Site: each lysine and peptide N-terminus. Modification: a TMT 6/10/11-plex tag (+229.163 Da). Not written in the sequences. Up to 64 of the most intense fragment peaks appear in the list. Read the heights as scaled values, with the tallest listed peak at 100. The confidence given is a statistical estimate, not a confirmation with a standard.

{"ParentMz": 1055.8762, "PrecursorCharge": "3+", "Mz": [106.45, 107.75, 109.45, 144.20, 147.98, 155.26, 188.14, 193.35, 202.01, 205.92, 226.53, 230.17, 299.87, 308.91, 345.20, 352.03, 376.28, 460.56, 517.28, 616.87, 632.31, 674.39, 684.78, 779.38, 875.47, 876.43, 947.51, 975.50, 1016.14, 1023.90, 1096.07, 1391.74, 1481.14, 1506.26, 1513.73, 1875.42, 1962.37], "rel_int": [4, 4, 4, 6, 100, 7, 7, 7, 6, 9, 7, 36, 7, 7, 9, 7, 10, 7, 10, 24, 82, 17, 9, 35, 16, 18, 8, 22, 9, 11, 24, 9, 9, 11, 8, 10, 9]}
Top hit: DTADFPVPTQDVTSDDKQEQNK, probability 90%
Modified residues: only the fixed ones; Chemical formula: C127[13C]12H220N31[15N]3O49; Calculated mass: 3164.6082 Da; Error: -0.5 ppm; Bonds covered: 10 of 21; Source protein: RALBP1 associated Eps domain containing 2 (REPS2, A0A8P0PSD1); Species: Canis lupus; Residues the ladder does not order: T2-A3, P8-D15, Q18-N21
Interpreted peaks: 230.17 cleaved tag | 345.20 b(1)+ | 376.28 y(1)+ | 517.28 b(3)+ | 616.87 y(6)++ | 632.31 b(4)+ | 674.39 y(7)++ | 779.38 b(5)+ | 875.47 y(5)+ | 876.43 b(6)+ | 975.50 b(7)+ | 1096.07 y(15)++

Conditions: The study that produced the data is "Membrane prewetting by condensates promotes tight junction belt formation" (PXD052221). Taxon: Canis lupus familiaris. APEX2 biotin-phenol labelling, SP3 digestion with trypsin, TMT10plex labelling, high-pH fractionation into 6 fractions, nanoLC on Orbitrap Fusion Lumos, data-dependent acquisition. The sample: strain: MDCK-II. The proteins had been digested by trypsin. Mass spectrometer used: Orbitrap Fusion Lumos.